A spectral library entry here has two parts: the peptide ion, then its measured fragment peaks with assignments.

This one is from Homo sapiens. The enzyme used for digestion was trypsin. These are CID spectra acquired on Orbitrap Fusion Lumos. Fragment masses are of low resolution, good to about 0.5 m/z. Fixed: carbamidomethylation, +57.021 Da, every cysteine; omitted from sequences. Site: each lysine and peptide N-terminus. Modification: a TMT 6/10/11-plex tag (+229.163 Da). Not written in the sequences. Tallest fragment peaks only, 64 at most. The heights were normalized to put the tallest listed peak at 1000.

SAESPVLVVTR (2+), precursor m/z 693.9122
[230.2]=105
[317.2]=95 b_1
[376.3]=330
[388.3]=98 b_2
[415.8]=157
[433.3]=240
[457.3]=173 y_4-NH3
[458.3]=98
[472.3]=206
[489.4]=115 a_3
[505.4]=246
[517.4]=406 b_3
[528.7]=181
[546.3]=148
[554.6]=96
[576.4]=99 a_4
[580.5]=102
[586.4]=627 b_4-H2O
[604.4]=382 b_4
[629.2]=190
[642.8]=250
[650.0]=336
[656.0]=123
[661.9]=280
[666.7]=161
[667.4]=342
[672.0]=168
[672.8]=1000
[675.7]=186
[679.1]=122
[682.1]=136
[682.9]=96
[685.0]=452 p-H2O 2+
[688.3]=148
[707.5]=231
[742.0]=107
[751.0]=134
[752.7]=237
[783.6]=305 y_7
[787.2]=125
[788.4]=340
[796.4]=240
[800.6]=302 b_6
[815.6]=105
[824.5]=143
[843.4]=118
[844.1]=286
[852.9]=211
[870.7]=462 y_8
[904.6]=88
[909.6]=98
[913.6]=370 b_7
[999.7]=181 y_9
[1012.7]=318 b_8
[1024.6]=137
[1070.7]=259 y_10
[1111.7]=128 b_9
[1157.8]=230
[1212.8]=118 b_10
[1228.7]=286
[1229.7]=317
[1230.7]=160
[1231.8]=230
[1232.8]=212
Estimated confidence: very high

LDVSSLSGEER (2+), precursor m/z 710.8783
[230.2]=173
[287.2]=64 y_2-NH3
[304.2]=417 y_2
[315.4]=104 a_1
[343.3]=148 b_1
[376.3]=185
[455.4]=68
[458.4]=955 b_2
[490.2]=55 y_4
[504.5]=56
[557.4]=194 b_3
[558.7]=69
[560.2]=55 y_5-NH3
[575.3]=65
[577.3]=134 y_5
[588.9]=228
[591.4]=69
[626.7]=77
[627.4]=68 b_4-NH3
[637.5]=55
[644.4]=187 b_4
[647.0]=117
[656.2]=92
[657.5]=71
[658.5]=60
[678.9]=106
[680.9]=173
[688.7]=106
[689.6]=126
[690.3]=95 y_6
[693.1]=128
[694.2]=139
[696.0]=144
[699.0]=103
[701.4]=89
[702.0]=733 p-H2O 2+
[731.5]=144 b_5
[777.4]=90 y_7
[822.5]=56
[826.5]=118 b_6-H2O
[844.6]=218 b_6
[864.5]=328 y_8
[913.7]=63 b_7-H2O
[931.6]=235 b_7
[963.5]=1000 y_9
[964.6]=61 y_9 M+1
[970.6]=59 b_8-H2O
[987.6]=86
[988.6]=230 b_8
[1027.5]=54
[1061.5]=57 y_10-NH3
[1070.9]=79
[1078.7]=523 y_10
[1089.7]=80 a_9
[1117.7]=965 b_9
[1191.7]=147
[1218.8]=54 a_10
[1245.7]=53
[1246.7]=443 b_10
[1262.7]=307
[1263.7]=298
[1264.7]=214
[1265.7]=213
[1266.7]=204
Estimated confidence: very high

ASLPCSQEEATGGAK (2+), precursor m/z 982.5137
[301.3]=51 b_1
[370.3]=32 b_2-H2O
[376.4]=179 y_1
[388.3]=179 b_2
[447.5]=23 y_2
[473.4]=145 a_3
[483.3]=86 b_3-H2O
[501.4]=337 b_3
[504.3]=24 y_3
[505.3]=60
[561.4]=157 y_4
[634.4]=34
[662.5]=141 y_5
[732.4]=105 y_12 2+
[733.4]=188 y_6
[753.3]=72
[781.5]=73
[784.3]=22
[827.5]=28 b_6-H2O
[845.6]=22
[862.6]=124 y_7
[863.3]=22
[882.6]=262
[894.8]=22
[904.0]=61
[937.1]=102
[938.4]=64
[946.5]=23
[950.2]=69
[960.5]=50
[964.6]=224
[965.4]=22
[973.6]=159
[974.3]=30
[991.6]=80 y_8
[1033.2]=33
[1057.6]=22
[1070.4]=34
[1102.6]=113 b_8
[1119.7]=58 y_9
[1176.8]=25
[1206.6]=88 y_10
[1231.6]=140 b_9
[1237.3]=30
[1302.7]=87 b_10
[1349.5]=30
[1366.9]=41
[1403.8]=138 b_11
[1445.7]=38 y_12-H2O
[1460.8]=47 b_12
[1463.8]=1000 y_12
[1464.7]=95 y_12 M+1
[1517.8]=33 b_13
[1576.9]=84 y_13
[1588.8]=90 b_14
[1590.0]=23 b_14 M+1
[1663.9]=96 y_14
[1735.0]=79
[1788.8]=34
[1806.0]=117
[1807.0]=103
[1808.0]=63
[1809.0]=65
[1810.0]=85
Estimated confidence: very high